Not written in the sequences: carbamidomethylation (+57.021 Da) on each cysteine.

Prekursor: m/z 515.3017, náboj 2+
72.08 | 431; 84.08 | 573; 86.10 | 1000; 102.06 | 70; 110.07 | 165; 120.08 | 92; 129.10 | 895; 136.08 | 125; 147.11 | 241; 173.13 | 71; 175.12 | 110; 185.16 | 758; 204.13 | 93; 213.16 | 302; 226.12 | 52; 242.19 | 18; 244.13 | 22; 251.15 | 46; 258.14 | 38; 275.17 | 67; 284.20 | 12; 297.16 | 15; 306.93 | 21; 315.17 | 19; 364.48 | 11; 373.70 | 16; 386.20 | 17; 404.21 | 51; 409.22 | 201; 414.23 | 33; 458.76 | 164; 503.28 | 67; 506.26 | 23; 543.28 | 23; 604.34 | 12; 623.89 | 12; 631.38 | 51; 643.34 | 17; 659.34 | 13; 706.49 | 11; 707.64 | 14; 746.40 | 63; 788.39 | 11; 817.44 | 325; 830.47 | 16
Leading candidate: LVADKVEAGK, 99%
Mods: none | Mass error: +2.2 ppm | Bonds covered: 9 of 9 | Neutral mass: 1028.589 Da | Residues whose order the peaks leave open: none
Identified fragments: y1 (147.11), y2 (204.13), y3 (275.17), y4 (404.21), y5 (503.28), y6 (631.38), y7 (746.40), y7++ (373.70), y8 (817.44), y8++ (409.22), y9++ (458.76), b2 (213.16), b3 (284.20), y1-H2O (129.10), y3-NH3 (258.14), y4-H2O (386.20), a2 (185.16), int DK (244.13), int ADK (315.17), int VADK (414.23), immonium V (72.08), immonium K-NH3 (84.08), immonium L/I (86.10), immonium E (102.06)

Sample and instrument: Cleavage enzyme: trypsin. Analysis was carried out on Q Exactive HF.